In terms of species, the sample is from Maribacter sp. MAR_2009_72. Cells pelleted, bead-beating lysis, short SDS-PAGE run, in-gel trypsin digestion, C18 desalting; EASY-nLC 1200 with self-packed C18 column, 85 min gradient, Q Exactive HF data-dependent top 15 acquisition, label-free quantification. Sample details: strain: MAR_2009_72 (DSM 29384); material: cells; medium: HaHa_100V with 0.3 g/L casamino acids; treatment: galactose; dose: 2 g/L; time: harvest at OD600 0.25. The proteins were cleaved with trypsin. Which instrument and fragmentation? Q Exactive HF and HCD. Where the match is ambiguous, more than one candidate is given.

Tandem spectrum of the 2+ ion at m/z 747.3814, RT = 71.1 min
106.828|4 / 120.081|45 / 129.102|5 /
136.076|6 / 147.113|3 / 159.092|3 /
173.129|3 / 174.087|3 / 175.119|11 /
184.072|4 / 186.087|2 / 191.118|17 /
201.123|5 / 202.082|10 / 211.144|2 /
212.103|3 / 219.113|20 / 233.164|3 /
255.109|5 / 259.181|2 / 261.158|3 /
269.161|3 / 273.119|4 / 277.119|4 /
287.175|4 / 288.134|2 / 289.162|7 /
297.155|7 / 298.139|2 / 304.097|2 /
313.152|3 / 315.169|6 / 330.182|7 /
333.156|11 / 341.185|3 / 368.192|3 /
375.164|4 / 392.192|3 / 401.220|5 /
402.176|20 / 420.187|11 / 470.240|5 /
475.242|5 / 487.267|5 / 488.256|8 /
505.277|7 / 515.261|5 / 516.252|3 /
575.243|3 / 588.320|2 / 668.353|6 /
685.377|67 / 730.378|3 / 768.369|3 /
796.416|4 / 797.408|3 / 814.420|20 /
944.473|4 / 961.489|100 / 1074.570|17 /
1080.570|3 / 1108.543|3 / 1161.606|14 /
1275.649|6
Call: FANSIFEPLWNR
Reliability: 99%
Modifications: none; Intensity explained: 78%; Cleavages seen: 10 of 11; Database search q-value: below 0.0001
Matched peaks: 175.119 -> y1+ | 289.162 -> y2+ | 475.242 -> y3+ | 588.320 -> y4+ | 685.377 -> y5+ | 814.420 -> y6+ | 961.489 -> y7+ | 1074.570 -> y8+ | 1161.606 -> y9+ | 1275.649 -> y10+ | 219.113 -> b2+ | 333.156 -> b3+ | 420.187 -> b4+ | 668.353 -> y5-NH3+ | 796.416 -> y6-H2O+ | 402.176 -> b4-H2O+ | 515.261 -> b5-H2O+ | 191.118 -> a2+ | 392.192 -> a4+ | 173.129 -> internal SI-CO | 174.087 -> internal NS-CO | 184.072 -> internal NS-H2O | 186.087 -> internal AN | 201.123 -> internal SI | 202.082 -> internal NS | 211.144 -> internal PL | 233.164 -> internal IF-CO | 255.109 -> internal ANS-H2O | 261.158 -> internal IF | 273.119 -> internal ANS | 277.119 -> internal FE | 120.081 -> imm. F | 159.092 -> imm. W